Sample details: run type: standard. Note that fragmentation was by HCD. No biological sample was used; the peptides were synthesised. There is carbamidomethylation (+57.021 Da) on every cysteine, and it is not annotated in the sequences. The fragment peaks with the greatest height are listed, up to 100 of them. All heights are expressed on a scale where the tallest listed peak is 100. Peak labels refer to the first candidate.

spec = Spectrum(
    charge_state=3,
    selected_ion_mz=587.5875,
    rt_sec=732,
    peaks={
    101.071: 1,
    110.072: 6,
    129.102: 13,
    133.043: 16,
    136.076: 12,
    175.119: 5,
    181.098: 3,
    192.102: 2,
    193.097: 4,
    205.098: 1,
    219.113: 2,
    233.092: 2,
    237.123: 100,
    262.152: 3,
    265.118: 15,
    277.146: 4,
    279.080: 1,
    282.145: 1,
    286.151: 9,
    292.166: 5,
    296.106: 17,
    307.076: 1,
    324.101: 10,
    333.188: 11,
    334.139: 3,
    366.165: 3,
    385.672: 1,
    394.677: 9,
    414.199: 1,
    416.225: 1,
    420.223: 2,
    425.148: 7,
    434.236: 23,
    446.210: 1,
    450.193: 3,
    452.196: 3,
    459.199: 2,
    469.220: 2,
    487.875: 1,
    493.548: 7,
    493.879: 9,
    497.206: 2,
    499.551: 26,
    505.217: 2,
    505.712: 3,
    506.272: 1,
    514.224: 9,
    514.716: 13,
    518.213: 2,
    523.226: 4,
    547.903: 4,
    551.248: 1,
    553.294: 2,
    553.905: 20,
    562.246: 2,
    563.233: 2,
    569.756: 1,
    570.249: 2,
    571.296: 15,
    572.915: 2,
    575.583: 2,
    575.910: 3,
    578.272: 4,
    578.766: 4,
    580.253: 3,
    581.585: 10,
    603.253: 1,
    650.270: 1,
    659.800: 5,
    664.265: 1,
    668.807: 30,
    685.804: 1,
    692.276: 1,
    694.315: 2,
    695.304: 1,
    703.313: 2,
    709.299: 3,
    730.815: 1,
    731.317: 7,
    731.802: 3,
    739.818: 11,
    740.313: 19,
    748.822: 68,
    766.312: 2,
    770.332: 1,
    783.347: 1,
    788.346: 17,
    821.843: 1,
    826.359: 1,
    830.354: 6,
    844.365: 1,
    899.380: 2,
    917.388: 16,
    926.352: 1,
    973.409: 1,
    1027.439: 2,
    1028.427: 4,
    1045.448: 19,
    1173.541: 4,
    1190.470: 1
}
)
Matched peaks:
a2: 237.123
y12²⁺: 748.822
y11²⁺: 668.807
y12³⁺: 499.551
y4: 434.236
y13³⁺: 553.905
y12-NH3²⁺: 740.313
y9: 1045.448
internal YC-CO: 296.106
y7: 788.346
imm C(cam): 133.043
y8: 917.388
b2: 265.118
y5: 571.296
y9-NH3²⁺: 514.716
imm Y: 136.076
y3: 333.188
y12-H2O²⁺: 739.818
prec-H2O³⁺: 581.585
internal YC: 324.101
y7²⁺: 394.677
y5²⁺: 286.151
y9-H2O²⁺: 514.224
b3: 425.148
imm H: 110.072
y13²⁺: 830.354
y11-H2O²⁺: 659.800
y1: 175.119
internal YK: 292.166
y9-NH3: 1028.427
y5-H2O²⁺: 277.146
y9²⁺: 523.226
y10: 1173.541
y10-H2O²⁺: 578.272
y10-NH3²⁺: 578.766
internal CYK: 452.196
y2: 262.152
y8-H2O²⁺: 450.193
internal CYKQ: 580.253
y6²⁺: 366.165
y8²⁺: 459.199
y9-H2O: 1027.439
internal YKQ: 420.223
y8-H2O: 899.380
y4-H2O: 416.225
y7-H2O²⁺: 385.672
y11³⁺: 446.210
y13-NH3²⁺: 821.843
b10²⁺: 664.265
b6: 844.365
b7: 973.409
imm Q: 101.071
b9: 1190.470
b6-H2O: 826.359
y7-H2O: 770.332
Best hit: TYCYKQEGCHTASR
Match confidence: firm
Modifications: only the fixed ones; Precursor mass error: +0.0 ppm; Stretches of unproven order: none